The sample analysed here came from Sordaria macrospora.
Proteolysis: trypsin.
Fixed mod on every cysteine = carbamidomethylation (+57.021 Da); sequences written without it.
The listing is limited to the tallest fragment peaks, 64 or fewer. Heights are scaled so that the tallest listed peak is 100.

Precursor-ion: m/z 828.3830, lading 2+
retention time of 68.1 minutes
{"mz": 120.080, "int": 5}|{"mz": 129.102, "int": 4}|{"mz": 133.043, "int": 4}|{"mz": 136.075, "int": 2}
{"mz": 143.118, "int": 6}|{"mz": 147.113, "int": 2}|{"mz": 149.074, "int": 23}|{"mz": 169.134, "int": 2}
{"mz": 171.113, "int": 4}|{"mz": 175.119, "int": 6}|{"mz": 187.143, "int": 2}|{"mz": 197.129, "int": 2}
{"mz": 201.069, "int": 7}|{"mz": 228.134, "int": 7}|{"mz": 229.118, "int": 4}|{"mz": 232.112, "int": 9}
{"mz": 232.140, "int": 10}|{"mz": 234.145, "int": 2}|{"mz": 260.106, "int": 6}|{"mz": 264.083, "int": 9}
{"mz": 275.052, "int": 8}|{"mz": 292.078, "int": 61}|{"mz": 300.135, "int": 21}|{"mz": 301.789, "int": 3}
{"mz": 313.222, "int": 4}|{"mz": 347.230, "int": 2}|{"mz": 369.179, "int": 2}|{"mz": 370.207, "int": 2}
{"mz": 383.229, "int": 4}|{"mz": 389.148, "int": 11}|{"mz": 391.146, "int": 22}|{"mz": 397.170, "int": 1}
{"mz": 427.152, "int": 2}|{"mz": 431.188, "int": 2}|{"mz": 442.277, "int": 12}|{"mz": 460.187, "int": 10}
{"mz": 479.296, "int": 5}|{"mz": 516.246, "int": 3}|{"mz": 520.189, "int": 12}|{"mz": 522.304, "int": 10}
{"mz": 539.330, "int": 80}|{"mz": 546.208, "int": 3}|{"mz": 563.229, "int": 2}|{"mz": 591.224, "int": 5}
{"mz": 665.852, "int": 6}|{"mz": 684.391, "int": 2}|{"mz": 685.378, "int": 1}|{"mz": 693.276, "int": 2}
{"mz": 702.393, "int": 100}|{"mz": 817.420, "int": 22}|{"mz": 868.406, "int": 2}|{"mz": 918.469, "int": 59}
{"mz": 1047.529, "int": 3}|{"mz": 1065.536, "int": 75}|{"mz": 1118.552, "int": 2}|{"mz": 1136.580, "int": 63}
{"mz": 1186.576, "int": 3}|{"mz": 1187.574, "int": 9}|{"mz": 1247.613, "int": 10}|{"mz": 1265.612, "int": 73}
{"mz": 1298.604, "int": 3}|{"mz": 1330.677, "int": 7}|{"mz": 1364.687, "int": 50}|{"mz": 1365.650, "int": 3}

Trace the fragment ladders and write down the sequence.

The precursor at m/z 828.3830, charge 2+, has a neutral mass of 1654.751 Da.

y fragments, read from the C-terminus, starting with one water and one proton (19.018):
y1 175.119: +156.101 = R
y2 232.140: +57.021 = G
y4 442.277: +210.137 = tentatively L/I + P, order unknown
y5 539.330: +97.053 = P
y6 702.393: +163.063 = Y
y7 817.420: +115.027 = D
y8 918.469: +101.049 = T
y9 1065.536: +147.067 = F
y10 1136.580: +71.044 = A
y11 1265.612: +129.032 = E
y12 1364.687: +99.075 = V
Remaining mass between the last y ion and MH+: 291.07 = tentatively C(+57.02) + M, order unknown

Here is the b series, read from the N-terminus and starting from a proton (1.007):
b2 292.078: +291.071 = tentatively C(+57.02) + M, order unknown
b3 391.146: +99.068 = V
b4 520.189: +129.043 = E
b5 591.224: +71.035 = A

Partial sequence: (291.071 Da)VEAFTDYP(210.137 Da)GR.

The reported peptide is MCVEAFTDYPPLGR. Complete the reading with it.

MC(+57.02) weighs 291.071, for the gap of 291.071.
PL weighs 210.137, for the gap of 210.137.
The peptide's calculated mass is 1654.748 Da.

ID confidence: very strong, 99%
Ions assigned: 175.119 y(1), 232.140 y(2), 442.277 y(4), 539.330 y(5), 702.393 y(6), 817.420 y(7), 918.469 y(8), 1065.536 y(9), 1136.580 y(10), 1265.612 y(11), 1364.687 y(12), 292.078 b(2), 391.146 b(3), 520.189 b(4), 591.224 b(5), 522.304 y(5)-NH3, 1047.529 y(9)-H2O, 1118.552 y(10)-H2O, 1247.613 y(11)-H2O, 264.083 a(2), 563.229 a(5), 143.118 internal LG-CO, 171.113 internal LG, 229.118 internal VE, 232.112 internal CV-CO, 260.106 internal CV, 389.148 internal CVE, 460.187 internal CVEA, 120.080 F immonium, 133.043 C(cam) immonium, 136.075 Y immonium